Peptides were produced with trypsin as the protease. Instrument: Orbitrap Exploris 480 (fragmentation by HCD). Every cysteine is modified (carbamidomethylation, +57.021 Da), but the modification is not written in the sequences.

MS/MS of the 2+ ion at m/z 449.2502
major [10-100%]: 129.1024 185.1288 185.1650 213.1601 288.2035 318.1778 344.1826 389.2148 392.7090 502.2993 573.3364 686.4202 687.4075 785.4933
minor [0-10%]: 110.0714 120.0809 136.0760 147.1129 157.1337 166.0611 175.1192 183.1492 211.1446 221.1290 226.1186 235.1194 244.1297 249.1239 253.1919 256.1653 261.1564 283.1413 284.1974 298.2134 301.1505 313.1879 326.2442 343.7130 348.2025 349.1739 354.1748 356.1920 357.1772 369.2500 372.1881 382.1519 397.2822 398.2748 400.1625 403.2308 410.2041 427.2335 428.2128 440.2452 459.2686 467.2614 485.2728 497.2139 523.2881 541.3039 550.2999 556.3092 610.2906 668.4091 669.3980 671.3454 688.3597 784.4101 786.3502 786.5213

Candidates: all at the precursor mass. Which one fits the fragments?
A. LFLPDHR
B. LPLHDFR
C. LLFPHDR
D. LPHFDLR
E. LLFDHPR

D; LPHFDLR. Match counts for b and y ions: 4 for A, 5 for B, 3 for C, 9 for D and 3 for E.

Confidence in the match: 99%
Assigned peaks: 175.1192 y1 +R | 288.2035 y2 +L | 403.2308 y3 +D | 550.2999 y4 +F | 344.1826 y5^2 +H | 784.4101 y6 +P | 392.7090 y6^2 | 211.1446 b2 +LP | 348.2025 b3 +H | 183.1492 a2 | 440.2452 prec-18^2 | 110.0714 imm(H) | 120.0809 imm(F)